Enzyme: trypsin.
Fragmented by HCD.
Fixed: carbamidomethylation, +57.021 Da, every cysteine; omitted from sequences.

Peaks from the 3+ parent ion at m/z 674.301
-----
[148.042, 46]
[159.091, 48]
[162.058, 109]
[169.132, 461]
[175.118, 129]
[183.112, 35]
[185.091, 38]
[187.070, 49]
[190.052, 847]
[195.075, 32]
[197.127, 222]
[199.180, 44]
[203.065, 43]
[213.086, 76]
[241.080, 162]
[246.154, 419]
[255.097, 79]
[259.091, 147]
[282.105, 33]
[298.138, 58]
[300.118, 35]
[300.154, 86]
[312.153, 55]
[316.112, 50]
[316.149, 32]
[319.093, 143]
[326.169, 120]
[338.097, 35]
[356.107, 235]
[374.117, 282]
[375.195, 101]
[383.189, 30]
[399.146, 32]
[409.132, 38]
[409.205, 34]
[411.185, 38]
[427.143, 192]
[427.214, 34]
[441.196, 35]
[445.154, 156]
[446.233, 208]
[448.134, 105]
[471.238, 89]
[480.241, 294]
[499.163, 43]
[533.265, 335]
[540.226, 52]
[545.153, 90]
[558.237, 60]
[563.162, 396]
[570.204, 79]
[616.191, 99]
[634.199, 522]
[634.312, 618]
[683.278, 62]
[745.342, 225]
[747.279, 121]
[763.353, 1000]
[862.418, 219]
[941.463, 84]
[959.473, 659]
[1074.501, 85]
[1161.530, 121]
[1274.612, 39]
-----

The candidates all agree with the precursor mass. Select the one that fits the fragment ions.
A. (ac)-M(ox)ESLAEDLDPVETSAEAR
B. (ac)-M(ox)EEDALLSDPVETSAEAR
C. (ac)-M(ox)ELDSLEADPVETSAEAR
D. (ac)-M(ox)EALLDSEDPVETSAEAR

Choose B, (ac)-M(ox)EEDALLSDPVETSAEAR.

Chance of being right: 0.99
Peak labels: 162.058 = a1; 169.132 = int(PV-CO); 175.118 = y1; 185.091 = int(DP-CO); 187.070 = int(DA); 190.052 = b1; 197.127 = int(PV); 203.065 = int(SD); 213.086 = int(DP); 241.080 = int(EE-H2O); 246.154 = y2; 255.097 = b2-CH4SO; 259.091 = int(EE); 282.105 = int(SDP-H2O); 298.138 = int(LSD-H2O); 300.118 = int(SDP); 300.154 = int(DAL); 312.153 = int(DPV); 316.112 = int(EDA); 316.149 = int(LSD); 319.093 = b2; 326.169 = int(PVE); 356.107 = int(EED-H2O); 374.117 = int(EED); 375.195 = y3; 427.214 = int(PVET); 441.196 = int(DPVE); 445.154 = int(EEDA); 446.233 = y4; 448.134 = b3; 471.238 = y9-H2O++; 480.241 = y9++; 499.163 = b4-CH4SO; 533.265 = y5; 545.153 = b4-H2O; 563.162 = b4; 570.204 = b5-CH4SO; 616.191 = b5-H2O; 634.199 = b5; 634.312 = y6; 745.342 = y7-H2O; 747.279 = b6; 763.353 = y7; 862.418 = y8; 941.463 = y9-H2O; 959.473 = y9; 1074.501 = y10; 1161.530 = y11; 1274.612 = y12